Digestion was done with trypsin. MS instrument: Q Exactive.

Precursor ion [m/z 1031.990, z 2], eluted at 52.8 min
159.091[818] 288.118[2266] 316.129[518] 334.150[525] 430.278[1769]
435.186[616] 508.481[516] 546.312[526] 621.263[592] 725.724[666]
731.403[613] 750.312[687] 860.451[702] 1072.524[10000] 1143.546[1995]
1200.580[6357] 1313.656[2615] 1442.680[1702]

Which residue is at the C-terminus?
Arginine, R.

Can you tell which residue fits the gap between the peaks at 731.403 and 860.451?
The gap amounts to 129.048; the matching residue is glutamate (E) at residue mass 129.043.

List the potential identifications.
TDAFWELGAPDESVDAIAR (99%)

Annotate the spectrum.
y10 1072.524, y12 1200.580, y13 1313.656, b3 288.118, y11 1143.546, y4 430.278, Imm-W 159.091, y8 860.451, b6 750.312, b4 435.186, y7 731.403, b5 621.263, int. WE 316.129

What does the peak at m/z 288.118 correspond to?
The peak at m/z 288.118 is b3: the first 3 residues (TDA), charge 1+.

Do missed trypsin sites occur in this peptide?
None.

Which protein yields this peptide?
3-amino-5-hydroxybenzoate synthase (rifK, O52552), residues 329 to 347.

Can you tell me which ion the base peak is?
The peak at m/z 1072.524 comes from y10, that is, the last 10 residues (PDESVDAIAR), charge 1+.